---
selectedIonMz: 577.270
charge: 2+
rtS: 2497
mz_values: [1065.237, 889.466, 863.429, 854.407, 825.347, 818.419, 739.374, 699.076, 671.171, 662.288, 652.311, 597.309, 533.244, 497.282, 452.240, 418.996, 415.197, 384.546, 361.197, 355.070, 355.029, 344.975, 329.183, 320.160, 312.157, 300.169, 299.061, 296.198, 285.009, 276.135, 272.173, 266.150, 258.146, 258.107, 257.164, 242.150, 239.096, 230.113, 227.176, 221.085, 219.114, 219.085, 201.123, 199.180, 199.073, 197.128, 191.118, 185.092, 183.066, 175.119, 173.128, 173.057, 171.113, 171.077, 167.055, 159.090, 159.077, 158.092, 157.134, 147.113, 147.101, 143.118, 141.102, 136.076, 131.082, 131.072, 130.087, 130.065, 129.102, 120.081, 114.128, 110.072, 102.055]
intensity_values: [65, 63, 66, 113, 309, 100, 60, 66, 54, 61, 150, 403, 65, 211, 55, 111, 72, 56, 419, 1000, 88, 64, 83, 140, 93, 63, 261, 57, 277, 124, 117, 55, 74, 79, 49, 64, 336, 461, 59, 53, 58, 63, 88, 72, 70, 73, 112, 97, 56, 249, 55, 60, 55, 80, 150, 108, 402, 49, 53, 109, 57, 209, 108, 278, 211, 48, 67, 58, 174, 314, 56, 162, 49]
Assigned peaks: imm. E at 102.055 | a2 at 131.082 | imm. Y at 136.076 | y1-17 at 158.092 | b2 at 159.077 | imm. W at 159.090 | y1 at 175.119 | b3 at 230.113 | internal-AAV at 242.150 | b4 at 329.183 | y2 at 361.197 | y4 at 533.244 | y5 at 662.288 | y6 at 825.347
Sequence: SAAVYEGDWR [very strong, 99%]
Intensity explained: 28%; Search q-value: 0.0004; Protein match: Radial spoke protein 10 (CHLRE_16g690450v5, A0A2K3CU78); Precursor neutral mass: 1152.525 Da

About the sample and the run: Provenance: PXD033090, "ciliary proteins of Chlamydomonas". The sample comes from Chlamydomonas reinhardtii. The proteins were cleaved with trypsin. Instrument: Q Exactive HF (fragmentation by HCD).